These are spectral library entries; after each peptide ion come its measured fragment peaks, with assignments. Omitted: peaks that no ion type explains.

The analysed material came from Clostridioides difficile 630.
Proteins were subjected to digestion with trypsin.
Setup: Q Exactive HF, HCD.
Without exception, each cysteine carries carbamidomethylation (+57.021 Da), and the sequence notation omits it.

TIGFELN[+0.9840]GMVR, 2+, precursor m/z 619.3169
102.0553 2 Imm-E
120.0810 18 Imm-F
175.1195 11 y1
177.1021 9 internal GF-CO
187.1444 100 a2
205.0976 6 internal GF
215.1397 15 b2
272.1600 9 b3
462.2493 33 y4
560.2492 4 y5-NH3
577.2765 20 y5
690.3596 19 y6
819.4037 17 y7
966.4683 7 y8
1023.4950 61 y9
Assignment confidence: 99%

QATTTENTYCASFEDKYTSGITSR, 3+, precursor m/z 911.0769
120.0821 13 Imm-F
136.0766 27 Imm-Y
172.1081 19 a2
200.1040 44 b2
301.1511 17 b3
533.3070 16 y5
620.3328 27 y6
721.3804 61 y7
781.3755 19 y14²⁺
861.3990 60 y15²⁺
884.4455 100 y8
905.0729 23 precursor-H2O³⁺
993.4527 17 y17²⁺
1012.5483 26 y9
1050.4635 29 y18²⁺
1127.5748 18 y10
1165.5131 25 y20²⁺
1216.0378 22 y21²⁺
1490.6951 21 y13
Assignment confidence: 99%

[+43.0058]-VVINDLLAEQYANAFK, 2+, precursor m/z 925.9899
115.0870 36 a1
143.0817 38 b1
147.1133 14 y1
242.1499 100 b2
294.1793 11 y2
343.1616 44 internal IND
355.2340 37 b3
442.2295 38 internal VIND
479.2580 12 y4
550.3074 12 y5
584.3029 15 b5
697.3885 13 b6
713.3679 18 y6
970.4643 27 y8
1041.4940 57 y9
1154.5808 34 y10
Assignment confidence: 90%

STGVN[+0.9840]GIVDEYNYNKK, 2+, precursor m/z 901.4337
129.1026 71 y1-H2O
130.0866 11 y1-NH3
136.0762 12 Imm-Y
147.1129 13 y1
161.0923 15 a2
171.0768 24 b2-H2O
189.0871 24 b2
228.0981 100 b3-H2O
246.1079 38 b3
258.1448 17 internal TGV
275.2069 9 y2
286.1394 19 internal N[+0.9840]GI
317.1825 52 a4
345.1751 18 b4
385.2081 9 internal VN[+0.9840]GI
389.2508 16 y3
517.2288 12 b6
552.3180 18 y4
586.7850 13 y9²⁺
666.3607 21 y5
671.8323 20 y11²⁺
729.3497 36 y12²⁺
807.3982 10 y14²⁺
829.4182 29 y6
958.4617 34 y7
1056.4602 14 y8-NH3
1073.4891 65 y8
1155.5251 9 y9-NH3
1172.5586 78 y9
1285.6653 18 y10
1342.6633 26 y11
1439.6720 9 y12-H2O
1440.6678 16 y12-NH3
1457.6937 66 y12
Assignment confidence: 99%